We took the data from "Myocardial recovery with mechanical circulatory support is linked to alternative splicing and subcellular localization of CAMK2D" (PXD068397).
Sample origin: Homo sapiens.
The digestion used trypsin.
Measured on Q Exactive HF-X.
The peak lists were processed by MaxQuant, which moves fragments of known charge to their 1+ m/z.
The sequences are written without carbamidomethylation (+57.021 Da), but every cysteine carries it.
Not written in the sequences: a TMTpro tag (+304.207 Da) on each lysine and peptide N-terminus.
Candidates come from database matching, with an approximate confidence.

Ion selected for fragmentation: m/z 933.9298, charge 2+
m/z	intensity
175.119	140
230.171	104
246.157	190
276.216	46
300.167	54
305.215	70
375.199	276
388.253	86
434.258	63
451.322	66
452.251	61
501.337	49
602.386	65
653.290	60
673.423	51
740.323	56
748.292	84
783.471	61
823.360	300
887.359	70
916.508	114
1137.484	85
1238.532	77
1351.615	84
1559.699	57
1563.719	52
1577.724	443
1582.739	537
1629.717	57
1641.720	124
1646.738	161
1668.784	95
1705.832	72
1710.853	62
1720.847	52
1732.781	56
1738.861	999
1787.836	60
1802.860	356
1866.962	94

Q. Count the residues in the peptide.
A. It contains 13 residues.

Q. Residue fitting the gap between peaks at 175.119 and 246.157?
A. Gap of 71.038 observed, consistent with residue mass 71.037 for alanine (A).

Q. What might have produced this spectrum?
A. M[+15.9949]LTAQDM[+15.9949]SYDEAR 99%

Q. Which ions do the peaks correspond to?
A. 823.360 = y(7)-CH4SO | 375.199 = y(3) | 246.157 = y(2) | 175.119 = y(1) | 916.508 = b(6)-CH4SO | 1137.484 = y(10)-CH4SO | 1351.615 = y(12)-CH4SO | 1238.532 = y(11)-CH4SO | 305.215 = intact tag | 887.359 = y(7) | 602.386 = b(3)-CH4SO | 452.251 = b(1) | 653.290 = y(5) | 740.323 = y(6) | 673.423 = b(4)-CH4SO | 501.337 = b(2)-CH4SO

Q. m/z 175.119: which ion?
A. The ion y(1) accounts for m/z 175.119: the last residue (R), charge 1+.